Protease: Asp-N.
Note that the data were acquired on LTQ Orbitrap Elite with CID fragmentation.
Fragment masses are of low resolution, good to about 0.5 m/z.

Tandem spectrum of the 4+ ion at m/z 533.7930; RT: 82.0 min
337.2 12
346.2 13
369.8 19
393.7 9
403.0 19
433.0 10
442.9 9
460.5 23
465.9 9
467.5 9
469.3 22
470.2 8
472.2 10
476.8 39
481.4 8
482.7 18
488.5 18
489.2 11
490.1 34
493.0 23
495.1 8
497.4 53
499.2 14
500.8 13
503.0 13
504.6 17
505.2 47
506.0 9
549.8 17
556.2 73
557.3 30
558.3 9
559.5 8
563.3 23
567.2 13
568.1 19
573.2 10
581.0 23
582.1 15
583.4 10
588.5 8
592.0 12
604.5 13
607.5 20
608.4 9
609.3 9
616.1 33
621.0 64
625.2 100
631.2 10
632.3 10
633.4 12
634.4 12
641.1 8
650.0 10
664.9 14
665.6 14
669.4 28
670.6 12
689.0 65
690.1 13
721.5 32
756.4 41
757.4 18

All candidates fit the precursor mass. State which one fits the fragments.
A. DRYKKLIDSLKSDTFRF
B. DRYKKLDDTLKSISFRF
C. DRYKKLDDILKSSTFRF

B fits best. Number of matched b and y ions: 10 for A, 21 for B and 14 for C.

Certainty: almost certain
Interpreted peaks:
y3+: 469.3
y4+: 556.2
y5+: 669.4
y6+: 756.4
y9++: 549.8
y10++: 607.5
y11++: 664.9
y12++: 721.5
y15+++: 621.0
b4+: 563.3
b7++: 460.5
b10++: 625.2
b11++: 689.0
y3+ iso1: 470.2
y4+ iso1: 557.3
y6+ iso1: 757.4